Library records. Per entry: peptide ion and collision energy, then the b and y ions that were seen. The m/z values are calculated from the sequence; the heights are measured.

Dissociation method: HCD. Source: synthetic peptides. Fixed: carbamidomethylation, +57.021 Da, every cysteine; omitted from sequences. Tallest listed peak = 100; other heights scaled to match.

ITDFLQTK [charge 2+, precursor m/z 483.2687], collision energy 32
147.113 4 y1
215.139 28 b2
248.160 17 y2
318.689 1 y5²⁺
330.166 5 b3
426.727 1 y7²⁺
477.234 9 b4
489.303 21 y4
636.372 39 y5
751.398 92 y6
852.446 100 y7

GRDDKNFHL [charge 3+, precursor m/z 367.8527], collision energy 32
132.102 26 y1
165.082 1 b3²⁺
214.130 28 b2
222.596 1 b4²⁺
269.161 84 y2
329.157 100 b3
329.687 4 y5²⁺
343.664 11 b6²⁺
387.201 2 y6²⁺
416.229 16 y3
444.184 97 b4
485.728 14 b8²⁺
530.272 20 y4
572.279 24 b5
686.322 11 b6
833.390 3 b7

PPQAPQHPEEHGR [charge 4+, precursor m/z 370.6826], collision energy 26
175.119 2 y1
185.103 7 y3²⁺
195.113 2 b2
232.140 15 y2
242.117 2 y6³⁺
249.625 4 y4²⁺
287.804 6 y7³⁺
314.146 2 y5²⁺
323.171 7 b3
362.672 100 y6²⁺
362.841 9 y9³⁺
369.199 12 y3
378.693 7 b7²⁺
386.520 2 y10³⁺
394.208 23 b4
416.863 2 b11³⁺
429.206 1 y11³⁺
431.202 25 y7²⁺
461.557 74 y12³⁺
491.261 3 b5
491.741 8 b9²⁺
495.231 3 y8²⁺
498.242 15 y4
543.757 24 y9²⁺
556.262 5 b10²⁺
579.276 30 y10²⁺
619.320 25 b6
627.284 16 y5
643.305 7 y11²⁺
724.337 39 y6
756.379 4 b7
861.396 5 y7
989.455 1 y8
1086.508 2 y9

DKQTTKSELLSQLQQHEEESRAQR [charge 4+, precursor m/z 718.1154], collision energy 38
175.119 72 y1
244.129 30 b2
303.178 6 y2
309.178 23 y5²⁺
372.188 21 b3
373.699 4 y6²⁺
374.215 14 y3
381.183 3 y9³⁺
438.220 8 y7²⁺
459.730 6 b8²⁺
473.235 9 b4
502.741 16 y8²⁺
504.250 3 y12³⁺
516.272 6 b9²⁺
571.271 42 y9²⁺
574.283 9 b5
616.330 4 b11²⁺
617.348 9 y5
635.300 26 y10²⁺
699.329 57 y11²⁺
702.378 9 b6
746.390 7 y6
755.871 60 y12²⁺
819.901 31 y13²⁺
833.425 7 y21³⁺
863.417 100 y14²⁺
918.453 8 b8
919.959 37 y15²⁺
976.501 20 y16²⁺
1004.476 6 y8
1031.537 14 b9
1041.022 8 y17²⁺
1084.538 23 y18²⁺
1144.621 5 b10

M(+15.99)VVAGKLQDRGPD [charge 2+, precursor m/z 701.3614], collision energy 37
134.045 4 y1
231.098 9 y2
247.111 66 b2
288.119 5 y3
346.180 44 b3
444.220 27 y4
493.257 11 y9²⁺
528.775 24 y10²⁺
559.247 11 y5
578.309 19 y11²⁺
687.306 22 y6
800.390 47 y7
928.485 10 y8
985.506 72 y9
1056.543 100 y10
1155.612 41 y11

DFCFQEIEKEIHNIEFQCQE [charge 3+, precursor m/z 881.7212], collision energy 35
148.060 59 y1
263.103 39 b2
276.119 37 y2
423.133 100 b3
436.150 76 y3
564.208 7 y4
570.202 14 b4
663.787 3 b10²⁺
698.260 13 b5
711.277 4 y5
788.859 39 b12²⁺
827.303 25 b6
845.880 82 b13²⁺
902.422 31 b14²⁺
940.387 8 b7
966.943 82 b15²⁺
973.452 10 y15²⁺
1040.478 29 b16²⁺
1069.430 5 b8
1104.507 24 b17²⁺
1184.522 4 b18²⁺
1326.567 8 b10
1439.651 5 b11

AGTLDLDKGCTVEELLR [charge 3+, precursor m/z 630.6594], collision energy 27
129.066 2 b2
175.119 7 y1
230.114 15 b3
288.203 4 y2
343.198 2 b4
379.724 1 y6²⁺
401.287 5 y3
458.225 3 b5
510.263 1 y8²⁺
530.330 13 y4
566.769 1 b11²⁺
571.309 2 b6
602.821 9 y10²⁺
616.303 1 b12²⁺
659.372 33 y5
660.335 20 y11²⁺
686.336 1 b7
716.877 25 y12²⁺
758.441 10 y6
774.390 100 y13²⁺
814.430 1 b8
830.932 37 y14²⁺
859.488 7 y7
871.452 1 b9
881.456 7 y15²⁺
909.967 8 y16²⁺
1019.519 2 y8
1031.483 1 b10
1076.541 8 y9
1132.530 2 b11
1204.635 1 y10
1319.662 1 y11

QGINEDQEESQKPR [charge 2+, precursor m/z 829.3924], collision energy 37
175.119 19 y1
186.087 44 b2
272.172 100 y2
299.171 29 b3
400.267 25 y3
528.325 14 y4
615.357 50 y5
680.310 11 y11²⁺
744.400 48 y6
765.363 7 y13²⁺
873.442 50 y7
1001.501 66 y8
1116.528 67 y9
1245.571 33 y10
1359.614 56 y11
1472.698 10 y12

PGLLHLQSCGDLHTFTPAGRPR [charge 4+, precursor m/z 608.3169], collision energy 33
155.081 38 b2
175.119 10 y1
252.149 6 y7³⁺
259.658 10 b5²⁺
268.166 60 b3
272.172 8 y2
316.200 4 b6²⁺
327.196 21 y6²⁺
377.720 10 y7²⁺
380.229 14 b7²⁺
380.540 46 y10³⁺
381.250 16 b4
418.235 32 y11³⁺
423.745 5 b8²⁺
451.254 23 y8²⁺
456.577 2 y12³⁺
475.585 3 y13³⁺
476.907 3 b13³⁺
501.778 100 y9²⁺
510.589 4 b14³⁺
518.309 46 b5
528.928 4 y14³⁺
532.271 2 b10²⁺
557.939 10 y15³⁺
570.307 54 y10²⁺
589.785 22 b11²⁺
600.625 4 y16³⁺
626.849 39 y11²⁺
631.393 22 b6
638.320 11 y17³⁺
646.327 4 b12²⁺
649.324 3 b18³⁺
653.384 28 y6
684.006 63 y18³⁺
712.873 29 y13²⁺
714.856 7 b13²⁺
721.701 12 y19³⁺
754.432 7 y7
765.380 4 b14²⁺
778.403 28 y21³⁺
792.889 18 y14²⁺
836.405 67 y15²⁺
900.434 34 y16²⁺
956.976 23 y17²⁺
1002.548 5 y9
1025.505 4 y18²⁺
1178.562 22 b11
1291.646 10 b12

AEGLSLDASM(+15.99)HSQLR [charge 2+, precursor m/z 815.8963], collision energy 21
175.119 21 y1
258.108 15 b3
288.203 11 y2
371.193 16 b4
416.262 14 y3
458.225 9 b5
503.294 30 y4
571.309 15 b6
587.288 10 y10²⁺
630.804 39 y11²⁺
640.353 27 y5
686.336 39 b7
687.346 26 y12²⁺
715.856 100 y13²⁺
757.373 15 b8
780.378 14 y14²⁺
787.388 19 y6
874.420 32 y7
945.457 53 y8
991.440 5 b10
1060.484 53 y9
1128.499 17 b11
1173.568 21 y10
1260.600 37 y11
1343.590 6 b13
1456.674 11 b14

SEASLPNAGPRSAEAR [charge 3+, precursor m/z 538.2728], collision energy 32
175.119 5 y1
217.082 40 b2
246.156 18 y2
288.119 8 b3
375.151 4 b4
375.199 1 y3
393.714 1 y7²⁺
422.225 1 y8²⁺
446.236 1 y4
457.744 2 y9²⁺
488.235 1 b5
514.765 2 y10²⁺
533.268 1 y5
563.292 99 y11²⁺
619.834 19 y12²⁺
663.350 53 y13²⁺
698.868 100 y14²⁺
763.390 1 y15²⁺
1080.543 2 b11